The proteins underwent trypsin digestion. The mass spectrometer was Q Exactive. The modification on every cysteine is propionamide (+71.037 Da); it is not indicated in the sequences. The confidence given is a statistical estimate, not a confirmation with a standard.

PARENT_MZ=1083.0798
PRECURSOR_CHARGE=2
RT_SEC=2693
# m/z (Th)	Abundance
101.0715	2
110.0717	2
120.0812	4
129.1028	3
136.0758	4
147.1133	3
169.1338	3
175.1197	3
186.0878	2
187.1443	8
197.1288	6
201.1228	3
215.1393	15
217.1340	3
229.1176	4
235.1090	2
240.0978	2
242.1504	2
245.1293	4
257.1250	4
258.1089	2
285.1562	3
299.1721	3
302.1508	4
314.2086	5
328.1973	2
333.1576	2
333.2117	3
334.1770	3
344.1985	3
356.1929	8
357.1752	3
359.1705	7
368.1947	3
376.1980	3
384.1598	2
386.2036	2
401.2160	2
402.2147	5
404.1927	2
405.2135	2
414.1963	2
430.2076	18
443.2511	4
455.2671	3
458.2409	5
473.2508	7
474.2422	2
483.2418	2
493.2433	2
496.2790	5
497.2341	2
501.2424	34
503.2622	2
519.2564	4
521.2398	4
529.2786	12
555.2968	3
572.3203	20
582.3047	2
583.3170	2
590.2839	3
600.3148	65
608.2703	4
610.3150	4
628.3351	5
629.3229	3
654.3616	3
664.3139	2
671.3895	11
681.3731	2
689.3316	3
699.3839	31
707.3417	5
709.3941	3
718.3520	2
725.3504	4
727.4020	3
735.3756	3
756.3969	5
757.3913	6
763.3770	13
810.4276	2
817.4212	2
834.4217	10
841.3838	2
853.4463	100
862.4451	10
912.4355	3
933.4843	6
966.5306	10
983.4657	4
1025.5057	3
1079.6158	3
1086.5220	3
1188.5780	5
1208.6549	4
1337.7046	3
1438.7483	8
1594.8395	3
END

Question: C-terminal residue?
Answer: The residue is lysine (K).

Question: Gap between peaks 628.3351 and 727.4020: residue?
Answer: The spacing comes out at 99.0669. That corresponds to valine (V), residue mass 99.0684.

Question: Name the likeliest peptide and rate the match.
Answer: {"TLVEQGVTEEIIPPYYSVK": "almost certain"}

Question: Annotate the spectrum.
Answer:
y1	147.1133
y3	333.2117
y4	496.2790
y6	756.3969
y7	853.4463
y8	966.5306
y9	1079.6158
y10	1208.6549
y11	1337.7046
y12	1438.7483
y14	1594.8395
b2	215.1393
b3	314.2086
b4	443.2511
b6	628.3351
b7	727.4020
b10	1086.5220
y1-H2O	129.1028
b2-H2O	197.1288
b6-H2O	610.3150
b7-H2O	709.3941
a2	187.1443
int(QGV)	285.1562
int(VEQ)	357.1752
int(QGVT)	386.2036
int(VEQG)	414.1963
int(PPYY)	521.2398
int(PPYYS)	608.2703
int(PPYYSV)	707.3417
imm Q	101.0715
imm Y	136.0758

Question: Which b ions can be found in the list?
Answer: b2, b3, b4, b6, b7 and b10.